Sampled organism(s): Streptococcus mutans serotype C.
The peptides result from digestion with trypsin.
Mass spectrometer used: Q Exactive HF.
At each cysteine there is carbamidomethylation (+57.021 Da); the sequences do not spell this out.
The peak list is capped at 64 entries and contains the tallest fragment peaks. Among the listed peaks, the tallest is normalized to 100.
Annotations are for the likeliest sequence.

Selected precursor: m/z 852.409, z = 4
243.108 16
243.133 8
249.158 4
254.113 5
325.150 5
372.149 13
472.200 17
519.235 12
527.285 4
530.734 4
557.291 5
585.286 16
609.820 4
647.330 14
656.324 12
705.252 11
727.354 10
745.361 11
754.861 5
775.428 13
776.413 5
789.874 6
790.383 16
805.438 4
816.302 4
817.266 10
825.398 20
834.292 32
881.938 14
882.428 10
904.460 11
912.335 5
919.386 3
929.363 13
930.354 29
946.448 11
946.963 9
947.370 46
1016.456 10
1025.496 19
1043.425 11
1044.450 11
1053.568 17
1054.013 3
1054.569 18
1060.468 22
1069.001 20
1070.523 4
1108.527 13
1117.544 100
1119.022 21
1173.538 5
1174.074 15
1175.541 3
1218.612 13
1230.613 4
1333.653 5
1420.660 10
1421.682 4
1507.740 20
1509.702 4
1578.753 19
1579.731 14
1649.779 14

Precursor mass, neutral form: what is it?
Neutral mass = 4 × (m/z − 1.00728) = 3405.607 Da.

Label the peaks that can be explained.
ion	m/z
y4	519.235
y5	647.330
y6	775.428
y7	904.460
y10	1218.612
y10++	609.820
y11	1333.653
y12	1420.660
y13	1507.740
y14	1578.753
y14++	789.874
y15	1649.779
y15++	825.398
y16++	881.938
y17++	946.448
y19++	1025.496
y20++	1069.001
y21++	1117.544
y21+++	745.361
y22++	1174.074
y23++	1230.613
b2	243.108
b3	372.149
b6	705.252
b7	834.292
b8	947.370
b9	1060.468
b10	1173.538
y9-H2O++	557.291
y21-H2O++	1108.527
y28-NH3++	1509.702
b7-NH3	817.266
b8-H2O	929.363
b8-NH3	930.354
b9-NH3	1043.425
internal-EL	243.133
internal-PSSAE	472.200
internal-PSSAEL	585.286

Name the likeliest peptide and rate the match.
NQEMSDELILPSSAELAASSDSNIEKKNEEK 99%

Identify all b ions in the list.
b2, b3, b6, b7, b8, b9 and b10.

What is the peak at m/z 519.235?
The ion at m/z 519.235 is y4, corresponding to the last 4 residues (NEEK), charge 1+.